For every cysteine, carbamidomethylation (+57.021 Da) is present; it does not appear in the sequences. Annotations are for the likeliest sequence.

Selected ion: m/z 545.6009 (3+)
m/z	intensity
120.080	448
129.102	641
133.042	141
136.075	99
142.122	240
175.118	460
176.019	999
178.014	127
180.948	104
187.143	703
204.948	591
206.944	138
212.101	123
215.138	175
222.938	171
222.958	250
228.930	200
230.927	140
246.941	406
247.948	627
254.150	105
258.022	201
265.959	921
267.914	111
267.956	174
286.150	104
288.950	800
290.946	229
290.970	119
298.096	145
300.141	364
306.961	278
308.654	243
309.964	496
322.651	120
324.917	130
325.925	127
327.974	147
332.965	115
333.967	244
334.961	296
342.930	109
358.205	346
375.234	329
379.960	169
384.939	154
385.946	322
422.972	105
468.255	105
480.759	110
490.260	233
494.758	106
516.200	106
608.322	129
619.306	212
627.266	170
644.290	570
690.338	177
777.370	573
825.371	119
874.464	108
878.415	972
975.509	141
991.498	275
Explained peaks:
175.12 y_1
375.23 y_3
490.26 y_4
619.31 y_5
690.34 y_6
777.37 y_7
878.42 y_8
991.50 y_9
644.29 b_5
322.65 b_5 2+
358.21 y_3-NH3
627.27 b_5-NH3
516.20 AFCH internal
120.08 Imm-F
133.04 Imm-C(cam)
Proposed peptide: KAFCHITSAEDVTR
Estimated probability: 99%
Modified residues: only the fixed ones
Calculated monoisotopic mass: 1633.7882 Da
Precursor mass error: -4.5 ppm
Bond coverage: 8 of 13
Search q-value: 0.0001
From protein: Putative beta-phosphoglucomutase (NITMOv2_1428, A0A0K2GA83)
Neutral mass: 1633.781 Da

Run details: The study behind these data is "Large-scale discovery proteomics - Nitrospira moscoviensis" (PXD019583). Biological source: Nitrospira moscoviensis. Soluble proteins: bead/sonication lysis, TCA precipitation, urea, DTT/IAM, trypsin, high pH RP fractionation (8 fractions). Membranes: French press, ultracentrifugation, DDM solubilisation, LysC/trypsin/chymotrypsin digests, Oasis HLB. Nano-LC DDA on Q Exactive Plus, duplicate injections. Conditions of this sample: run type: fraction series; strain: M-1; genome: NZ_CP011801.1; material: cells; medium: NOB mineral salts medium with nitrite; setting: membrane bioreactor, steady state; extract: soluble protein fraction, high pH reversed-phase fractionated; fraction: high pH fraction 4. The protease used was trypsin.